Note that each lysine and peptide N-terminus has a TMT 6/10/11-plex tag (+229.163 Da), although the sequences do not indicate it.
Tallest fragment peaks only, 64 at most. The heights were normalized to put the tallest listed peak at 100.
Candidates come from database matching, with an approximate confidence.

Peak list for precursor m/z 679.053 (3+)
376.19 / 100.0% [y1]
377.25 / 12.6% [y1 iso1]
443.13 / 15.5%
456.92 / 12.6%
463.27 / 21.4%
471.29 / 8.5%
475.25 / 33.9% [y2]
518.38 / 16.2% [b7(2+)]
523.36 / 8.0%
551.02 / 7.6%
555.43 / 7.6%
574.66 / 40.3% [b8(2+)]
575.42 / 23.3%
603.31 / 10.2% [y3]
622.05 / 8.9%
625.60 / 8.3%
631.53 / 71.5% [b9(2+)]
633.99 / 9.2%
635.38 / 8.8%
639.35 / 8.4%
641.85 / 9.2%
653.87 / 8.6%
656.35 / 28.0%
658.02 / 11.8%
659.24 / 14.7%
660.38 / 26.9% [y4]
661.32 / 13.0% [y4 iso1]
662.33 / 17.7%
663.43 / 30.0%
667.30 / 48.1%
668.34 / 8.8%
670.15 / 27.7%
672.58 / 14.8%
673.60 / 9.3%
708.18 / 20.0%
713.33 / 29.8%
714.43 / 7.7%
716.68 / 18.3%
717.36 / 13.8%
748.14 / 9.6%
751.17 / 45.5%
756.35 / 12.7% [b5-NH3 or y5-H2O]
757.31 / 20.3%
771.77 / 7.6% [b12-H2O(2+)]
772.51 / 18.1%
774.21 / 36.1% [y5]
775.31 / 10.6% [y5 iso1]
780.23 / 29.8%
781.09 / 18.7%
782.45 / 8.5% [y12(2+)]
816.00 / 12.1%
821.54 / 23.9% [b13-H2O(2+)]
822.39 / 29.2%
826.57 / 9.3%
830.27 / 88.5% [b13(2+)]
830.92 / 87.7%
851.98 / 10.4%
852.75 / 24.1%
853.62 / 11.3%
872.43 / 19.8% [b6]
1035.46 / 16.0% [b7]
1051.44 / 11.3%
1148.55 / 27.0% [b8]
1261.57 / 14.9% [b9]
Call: EIEN[Deamidated]GVYLINGQVK
Probability: 0.55
Runners-up: other (prob. 0.45)

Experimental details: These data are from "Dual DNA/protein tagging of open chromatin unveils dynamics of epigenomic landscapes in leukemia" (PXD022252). Sample species: Homo sapiens. Sample conditions: material: nuclear lysate; extract: streptavidin enrichment of biotin-tagged chromatin proteins. The proteins had been digested by trypsin. Measured on LTQ Orbitrap (CID). Fragments were measured at unit resolution, so match them within 0.5 m/z.